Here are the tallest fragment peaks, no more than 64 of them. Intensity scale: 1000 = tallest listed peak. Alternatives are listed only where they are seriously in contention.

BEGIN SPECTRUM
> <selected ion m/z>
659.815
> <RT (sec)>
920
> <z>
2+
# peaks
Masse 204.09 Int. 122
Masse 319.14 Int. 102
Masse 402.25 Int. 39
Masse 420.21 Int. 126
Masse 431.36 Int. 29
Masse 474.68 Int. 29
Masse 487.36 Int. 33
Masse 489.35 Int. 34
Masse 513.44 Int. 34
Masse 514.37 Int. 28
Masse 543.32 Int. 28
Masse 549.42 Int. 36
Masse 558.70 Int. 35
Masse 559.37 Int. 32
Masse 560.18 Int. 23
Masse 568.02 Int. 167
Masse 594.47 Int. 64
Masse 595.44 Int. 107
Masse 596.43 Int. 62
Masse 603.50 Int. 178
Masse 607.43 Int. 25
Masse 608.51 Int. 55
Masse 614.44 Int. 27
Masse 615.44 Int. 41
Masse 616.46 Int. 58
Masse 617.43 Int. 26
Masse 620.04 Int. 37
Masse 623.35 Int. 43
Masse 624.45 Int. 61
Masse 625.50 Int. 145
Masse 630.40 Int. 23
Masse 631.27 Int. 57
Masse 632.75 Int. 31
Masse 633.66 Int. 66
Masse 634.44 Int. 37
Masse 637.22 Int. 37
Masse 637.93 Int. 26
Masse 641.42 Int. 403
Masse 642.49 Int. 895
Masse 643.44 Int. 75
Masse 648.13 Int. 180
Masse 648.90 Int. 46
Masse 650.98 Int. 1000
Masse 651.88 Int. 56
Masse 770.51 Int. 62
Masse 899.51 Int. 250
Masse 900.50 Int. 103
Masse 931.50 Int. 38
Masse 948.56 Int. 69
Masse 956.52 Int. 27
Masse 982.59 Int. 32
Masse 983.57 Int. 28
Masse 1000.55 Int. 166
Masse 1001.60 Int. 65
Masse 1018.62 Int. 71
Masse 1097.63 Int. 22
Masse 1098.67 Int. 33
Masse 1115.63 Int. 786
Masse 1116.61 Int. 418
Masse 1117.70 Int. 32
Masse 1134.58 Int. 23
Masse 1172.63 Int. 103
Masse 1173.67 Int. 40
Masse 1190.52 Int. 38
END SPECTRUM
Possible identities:
- IAGENREETN(deam)GK [very high]
Mods: deamidation on N10
Theoretical neutral mass: 1317.6161 Da
Bond coverage: 9 of 11
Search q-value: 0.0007
From protein: Cell surface protein cwp19 (cwp19, Q183K2)
Protein positions: 610-621
Order not fixed by the main ion series: G3-E4, N5-R6
Peaks accounted for: y2 204.09; y3 319.14; y4-H2O 402.25; y4 420.21; y5 549.42; y10^2+ 568.02; y11^2+ 603.50; b6-H2O 623.35; b6-NH3 624.45; b6 641.42; precursor-H2O^2+ 650.98; b7 770.51; b8 899.51; b8 iso1 900.50; y8-NH3 931.50; y8 948.56; b9-H2O 982.59; b9 1000.55; b9 iso1 1001.60; b10-H2O 1097.63; b10 1115.63; b10 iso1 1116.61; y10 1134.58; b11 1172.63; b11 iso1 1173.67

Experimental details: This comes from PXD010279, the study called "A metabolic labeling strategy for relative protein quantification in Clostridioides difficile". Sampled organism(s): Clostridioides difficile 630. The sample: strain: 630Δerm; material: cells; extract: cytosolic protein fraction; medium: brain heart infusion (BHI) complex medium; time: late exponential phase; internal standard: 15N-labelled cells grown on 15N-CDCM. Digested with trypsin. Spectra from LTQ Orbitrap Velos, fragmentation method CID. Fragment m/z values are accurate only to about 0.5.